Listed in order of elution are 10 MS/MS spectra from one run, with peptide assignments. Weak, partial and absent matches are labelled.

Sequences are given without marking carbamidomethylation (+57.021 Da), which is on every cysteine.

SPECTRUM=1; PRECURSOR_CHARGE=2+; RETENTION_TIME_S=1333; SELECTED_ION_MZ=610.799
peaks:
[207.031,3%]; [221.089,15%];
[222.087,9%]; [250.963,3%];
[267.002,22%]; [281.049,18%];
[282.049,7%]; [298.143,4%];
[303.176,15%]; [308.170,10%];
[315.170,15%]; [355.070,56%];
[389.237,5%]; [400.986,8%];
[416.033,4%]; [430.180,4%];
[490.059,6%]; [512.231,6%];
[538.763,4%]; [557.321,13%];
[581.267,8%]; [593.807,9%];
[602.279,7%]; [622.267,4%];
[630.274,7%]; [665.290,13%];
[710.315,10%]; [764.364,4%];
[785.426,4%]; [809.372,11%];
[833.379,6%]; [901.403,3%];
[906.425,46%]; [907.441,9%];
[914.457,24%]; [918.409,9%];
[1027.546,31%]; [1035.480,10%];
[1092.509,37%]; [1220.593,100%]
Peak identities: 303.176: y3 +GAR, 581.267: y5 +YD, 710.315: y6 +E, 809.372: y7 +V, 906.425: y8 +P, 1035.480: y9 +E, 1092.509: y10 +G, 315.170: b3 +KGE, 918.409: b8, 298.143: b3-NH3, 901.403: b8-NH3, 602.279: parent-NH3++, 1220.593: parent
Best candidate: KGEPVEYDGAR (99%)
Modified residues: none | Chemical formula: C52H81N15O19 | Theoretical neutral mass: 1219.5833 Da | Intensity explained: 47% | Stretches of unproven order: Y7-D8, G9-R11

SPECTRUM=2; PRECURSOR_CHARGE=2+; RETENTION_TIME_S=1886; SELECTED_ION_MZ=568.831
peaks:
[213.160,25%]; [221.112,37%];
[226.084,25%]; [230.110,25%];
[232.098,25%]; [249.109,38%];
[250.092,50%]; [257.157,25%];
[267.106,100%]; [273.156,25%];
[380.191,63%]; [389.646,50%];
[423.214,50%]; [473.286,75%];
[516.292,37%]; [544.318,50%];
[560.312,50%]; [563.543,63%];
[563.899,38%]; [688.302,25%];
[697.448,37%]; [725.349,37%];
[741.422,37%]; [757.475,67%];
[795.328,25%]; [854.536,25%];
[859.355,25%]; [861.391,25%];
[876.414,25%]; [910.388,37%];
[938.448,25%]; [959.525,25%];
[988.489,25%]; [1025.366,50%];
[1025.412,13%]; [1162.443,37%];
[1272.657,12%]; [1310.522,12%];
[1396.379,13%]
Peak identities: 757.475: y6, 267.106: b2 +EH, 380.191: b3 +I, 560.312: parent-NH3++
Best candidate: EHIIEALRR (75%)

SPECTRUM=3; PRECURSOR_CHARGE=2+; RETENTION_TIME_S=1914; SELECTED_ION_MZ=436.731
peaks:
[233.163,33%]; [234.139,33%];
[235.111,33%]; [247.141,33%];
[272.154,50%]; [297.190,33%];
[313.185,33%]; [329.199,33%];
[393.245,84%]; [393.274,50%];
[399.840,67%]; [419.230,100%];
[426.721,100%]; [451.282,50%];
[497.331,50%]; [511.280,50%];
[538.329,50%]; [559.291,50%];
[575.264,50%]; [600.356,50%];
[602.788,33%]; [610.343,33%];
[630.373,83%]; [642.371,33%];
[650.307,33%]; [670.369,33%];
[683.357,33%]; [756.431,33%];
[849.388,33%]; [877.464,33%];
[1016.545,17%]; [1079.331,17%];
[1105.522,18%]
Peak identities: no assignments
Best candidate: no confident match

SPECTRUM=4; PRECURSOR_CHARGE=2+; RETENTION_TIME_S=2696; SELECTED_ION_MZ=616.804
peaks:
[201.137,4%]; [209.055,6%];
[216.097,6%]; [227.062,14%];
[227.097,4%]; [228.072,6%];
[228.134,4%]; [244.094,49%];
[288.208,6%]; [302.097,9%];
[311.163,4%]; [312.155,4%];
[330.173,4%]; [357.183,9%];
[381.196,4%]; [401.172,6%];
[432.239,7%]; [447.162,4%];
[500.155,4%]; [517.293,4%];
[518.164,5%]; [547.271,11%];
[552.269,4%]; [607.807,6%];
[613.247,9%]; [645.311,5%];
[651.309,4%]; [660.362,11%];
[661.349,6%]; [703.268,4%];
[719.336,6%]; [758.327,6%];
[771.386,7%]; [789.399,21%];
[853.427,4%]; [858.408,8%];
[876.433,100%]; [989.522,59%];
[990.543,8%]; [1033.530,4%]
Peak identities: 432.239: y4, 547.271: y5 +D, 660.362: y6 +I, 789.399: y7 +E, 876.433: y8 +S, 989.522: y9 +I, 244.094: b2 +DQ, 357.183: b3 +I, 771.386: y7-H2O, 858.408: y8-H2O, 227.062: b2-NH3, 216.097: a2, 607.807: parent-H2O++, 302.097: internal DDA
Best candidate: DQISEIDDAVK (99%)
Modified residues: none | Chemical formula: C51H85N13O22 | Theoretical neutral mass: 1231.5932 Da | Intensity explained: 71% | Stretches of unproven order: D1-Q2, D8-K11

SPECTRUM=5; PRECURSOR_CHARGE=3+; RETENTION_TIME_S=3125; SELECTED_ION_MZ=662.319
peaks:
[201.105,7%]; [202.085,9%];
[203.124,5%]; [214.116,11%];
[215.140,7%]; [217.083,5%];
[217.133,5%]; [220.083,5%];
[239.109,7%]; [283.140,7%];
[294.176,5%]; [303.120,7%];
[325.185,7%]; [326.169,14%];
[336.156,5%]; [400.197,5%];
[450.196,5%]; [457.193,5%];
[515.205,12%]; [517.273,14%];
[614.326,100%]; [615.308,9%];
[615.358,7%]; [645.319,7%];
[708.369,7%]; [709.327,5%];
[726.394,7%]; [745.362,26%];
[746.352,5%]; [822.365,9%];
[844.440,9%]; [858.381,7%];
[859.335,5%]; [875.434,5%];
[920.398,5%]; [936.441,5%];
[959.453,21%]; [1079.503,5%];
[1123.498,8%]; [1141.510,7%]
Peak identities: 517.273: y4, 614.326: y5 +P, 745.362: y6 +M, 844.440: y7 +V, 959.453: y8 +D, 202.085: b2 +SN, 1141.510: b11, 708.369: b7-H2O, 1123.498: b11-H2O, 325.185: internal PIN, 326.169: internal PEV
Best candidate: SNTPINVDGQDVMPEVNR (90%)
Modified residues: none | Chemical formula: C81H133N25O31S | Theoretical neutral mass: 1983.9320 Da | Intensity explained: 56% | Organism: Oncorhynchus mykiss | Stretches of unproven order: S1-N2, T3-Q10, E15-R18

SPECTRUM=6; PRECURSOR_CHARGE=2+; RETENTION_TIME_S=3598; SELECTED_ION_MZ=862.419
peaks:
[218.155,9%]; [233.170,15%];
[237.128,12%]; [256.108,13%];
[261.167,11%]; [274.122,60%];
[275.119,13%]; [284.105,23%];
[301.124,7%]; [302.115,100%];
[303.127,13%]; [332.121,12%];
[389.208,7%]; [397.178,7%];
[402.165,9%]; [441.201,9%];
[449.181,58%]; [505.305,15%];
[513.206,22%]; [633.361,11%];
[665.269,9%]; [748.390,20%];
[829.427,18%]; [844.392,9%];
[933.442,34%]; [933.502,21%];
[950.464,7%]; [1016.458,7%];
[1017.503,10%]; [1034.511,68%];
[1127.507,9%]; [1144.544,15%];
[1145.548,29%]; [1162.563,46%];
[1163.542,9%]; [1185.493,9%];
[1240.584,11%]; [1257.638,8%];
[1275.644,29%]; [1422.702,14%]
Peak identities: 505.305: y5, 633.361: y6 +Q, 748.390: y7 +D, 1034.511: y10 +TAN, 1162.563: y11 +Q, 1275.644: y12 +L, 1422.702: y13 +F, 302.115: b2 +DW, 449.181: b3 +F, 1017.503: y10-NH3, 1144.544: y11-H2O, 1145.548: y11-NH3, 1257.638: y12-H2O, 284.105: b2-H2O, 844.392: b7-H2O, 274.122: a2, 402.165: internal TAND
Best candidate: DWFLQTANDQSTVAK (99%)
Modified residues: none | Chemical formula: C76H114N20O26 | Theoretical neutral mass: 1722.8213 Da | Intensity explained: 65% | Organism: Oncorhynchus mykiss | Stretches of unproven order: D1-W2, T6-N8, S11-K15

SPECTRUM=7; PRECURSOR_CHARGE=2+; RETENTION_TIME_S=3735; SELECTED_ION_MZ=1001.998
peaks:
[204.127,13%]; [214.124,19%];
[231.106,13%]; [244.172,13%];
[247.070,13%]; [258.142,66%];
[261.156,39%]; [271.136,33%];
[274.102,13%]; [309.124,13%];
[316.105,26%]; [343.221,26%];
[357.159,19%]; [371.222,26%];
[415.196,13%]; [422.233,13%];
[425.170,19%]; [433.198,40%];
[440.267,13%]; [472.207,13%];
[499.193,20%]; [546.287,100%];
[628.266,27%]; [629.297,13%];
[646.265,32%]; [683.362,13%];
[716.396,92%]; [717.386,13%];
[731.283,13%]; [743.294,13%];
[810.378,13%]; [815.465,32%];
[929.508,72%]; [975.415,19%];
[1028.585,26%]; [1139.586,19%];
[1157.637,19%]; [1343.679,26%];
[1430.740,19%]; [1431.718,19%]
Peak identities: 261.156: y3 +GGK, 433.198: y5 +GD, 546.287: y6 +L, 716.396: y8 +GI, 815.465: y9 +V, 929.508: y10 +N, 1028.585: y11 +V, 1157.637: y12 +E, 1343.679: y14 +GE, 1430.740: y15 +S, 258.142: b3 +SLG, 371.222: b4 +L, 975.415: b10, 415.196: y5-H2O, 1139.586: y12-H2O, 274.102: internal SGE, 472.207: internal EEVN
Best candidate: SLGLSDSGEEVNVGILGDGGK (99%)
Modified residues: none | Chemical formula: C83H139N23O34 | Theoretical neutral mass: 2001.9855 Da | Intensity explained: 61% | Stretches of unproven order: S1-G3, S5-D6, G8-E9, G14-I15, G17-D18, G19-K21

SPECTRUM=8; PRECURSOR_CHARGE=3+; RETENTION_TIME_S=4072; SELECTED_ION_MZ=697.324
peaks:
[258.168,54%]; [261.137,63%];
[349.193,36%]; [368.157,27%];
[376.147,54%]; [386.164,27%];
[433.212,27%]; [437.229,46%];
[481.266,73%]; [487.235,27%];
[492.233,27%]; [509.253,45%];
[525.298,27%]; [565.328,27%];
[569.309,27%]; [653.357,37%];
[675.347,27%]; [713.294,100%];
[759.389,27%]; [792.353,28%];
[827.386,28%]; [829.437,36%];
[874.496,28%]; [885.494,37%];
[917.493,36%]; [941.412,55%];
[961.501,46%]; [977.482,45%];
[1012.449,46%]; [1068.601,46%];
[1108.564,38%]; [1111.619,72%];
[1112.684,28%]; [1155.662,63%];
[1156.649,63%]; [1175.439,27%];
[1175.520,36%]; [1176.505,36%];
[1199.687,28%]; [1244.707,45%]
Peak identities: 713.294: y5, 941.412: y7 +DI, 1012.449: y8 +A, 1175.520: y9 +Y
Best candidate: AAGIPYDVQYADIDYMER (60%)

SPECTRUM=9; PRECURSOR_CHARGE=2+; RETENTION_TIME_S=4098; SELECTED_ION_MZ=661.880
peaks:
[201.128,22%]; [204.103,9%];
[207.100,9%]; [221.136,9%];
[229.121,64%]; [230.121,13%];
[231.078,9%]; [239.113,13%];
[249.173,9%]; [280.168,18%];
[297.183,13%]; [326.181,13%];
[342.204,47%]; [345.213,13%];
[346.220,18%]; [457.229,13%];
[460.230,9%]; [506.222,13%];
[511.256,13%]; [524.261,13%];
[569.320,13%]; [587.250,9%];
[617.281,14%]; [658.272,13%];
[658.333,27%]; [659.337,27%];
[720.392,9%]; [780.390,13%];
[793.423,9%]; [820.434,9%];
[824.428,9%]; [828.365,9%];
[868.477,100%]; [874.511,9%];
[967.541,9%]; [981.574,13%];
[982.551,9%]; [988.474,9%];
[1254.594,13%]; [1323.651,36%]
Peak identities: 345.213: y3 +PTK, 658.333: y6 +PTD, 868.477: y8 +PI, 981.574: y9 +L, 229.121: b2 +DL, 342.204: b3 +L
Best candidate: DLLLPIPTDPTK (90%)
Modified residues: none | Chemical formula: C61H103N13O19 | Theoretical neutral mass: 1321.7493 Da | Intensity explained: 37% | Stretches of unproven order: D1-L2, P5-I6, P7-D9, P10-K12

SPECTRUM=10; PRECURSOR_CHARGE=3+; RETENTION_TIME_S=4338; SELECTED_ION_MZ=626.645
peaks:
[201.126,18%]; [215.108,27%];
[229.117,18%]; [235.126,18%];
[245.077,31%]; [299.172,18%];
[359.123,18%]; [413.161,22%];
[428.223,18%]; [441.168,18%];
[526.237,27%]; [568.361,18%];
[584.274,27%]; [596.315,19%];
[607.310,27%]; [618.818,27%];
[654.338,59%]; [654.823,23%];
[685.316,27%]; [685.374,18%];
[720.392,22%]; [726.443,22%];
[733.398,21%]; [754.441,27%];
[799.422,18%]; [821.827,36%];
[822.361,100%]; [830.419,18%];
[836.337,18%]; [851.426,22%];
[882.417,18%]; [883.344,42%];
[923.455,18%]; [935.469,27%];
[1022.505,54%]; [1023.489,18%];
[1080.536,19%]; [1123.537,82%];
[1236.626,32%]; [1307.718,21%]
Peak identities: 584.274: y4, 685.316: y5 +T, 822.361: y6 +H, 935.469: y7 +I, 1022.505: y8 +S, 1123.537: y9 +T, 1236.626: y10 +L, 618.818: y10++, 654.338: y11++ +A, 215.108: b2 +VD, 441.168: b4-NH3, 201.126: internal SI, 245.077: internal DE, 299.172: internal NIA, 359.123: internal DEN
Best candidate: VDENIALTSIHTMFMR (99%)
Modified residues: none | Chemical formula: C81H132N22O25S2 | Theoretical neutral mass: 1876.9175 Da | Intensity explained: 51% | Stretches of unproven order: V1-D2, E3-I5, M13-R16

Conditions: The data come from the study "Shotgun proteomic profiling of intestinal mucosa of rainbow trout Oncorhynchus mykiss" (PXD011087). Sample species: Oncorhynchus mykiss. Posterior intestinal mucosa scraped, pooled from 3 fish, lysed in urea/thiourea/CHAPS buffer, FASP digestion with trypsin/Lys-C, iRT peptides spiked; microflow C18 LC on TripleTOF 5600+, information-dependent acquisition (Top-40) for library, SWATH for quantification. Experimental condition: material: posterior intestinal mucosa; treatment: Yersinia ruckeri biotype 2 (A7959-11) bath exposure; time: 3 days post exposure; extract: FASP tryptic digest. The digesting enzyme was trypsin. Spectrometer: TripleTOF 5600.